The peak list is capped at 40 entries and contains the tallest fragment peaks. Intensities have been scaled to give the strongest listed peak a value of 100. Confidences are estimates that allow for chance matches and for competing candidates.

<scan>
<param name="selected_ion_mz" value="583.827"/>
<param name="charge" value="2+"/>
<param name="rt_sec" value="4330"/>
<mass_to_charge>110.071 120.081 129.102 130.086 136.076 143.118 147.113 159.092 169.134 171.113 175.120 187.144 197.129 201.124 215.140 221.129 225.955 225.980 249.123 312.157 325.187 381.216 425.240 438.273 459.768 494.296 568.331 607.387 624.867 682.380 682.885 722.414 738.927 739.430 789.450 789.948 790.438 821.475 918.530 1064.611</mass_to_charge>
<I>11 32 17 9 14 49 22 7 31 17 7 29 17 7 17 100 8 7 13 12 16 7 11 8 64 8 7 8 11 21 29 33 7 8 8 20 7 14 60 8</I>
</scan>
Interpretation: TFPVDILFSK
Estimated probability: 0.99
Mods: none
Formula: C57H87N11O15
Calculated monoisotopic mass: 1165.6383 Da
Bonds covered: 7 of 9
Order taken from the database: T1-F2, F8-S9
Fragment ions: 120.081 -> imm F, 129.102 -> y1-H2O, 130.086 -> y1-NH3, 147.113 -> y1, 169.134 -> int PV-CO, 197.129 -> int PV, 221.129 -> a2, 249.123 -> b2, 312.157 -> int PVD, 381.216 -> y3, 425.240 -> int PVDI, 459.768 -> y8 2+, 494.296 -> y4, 607.387 -> y5, 722.414 -> y6, 821.475 -> y7, 918.530 -> y8

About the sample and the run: Source species: Scophthalmus maximus. The sample: material: liver lipid droplets; time: 48 hours post-injection; treatment: PBS injection (control). Protease: trypsin. Instrument = Q Exactive HF; fragmentation = HCD.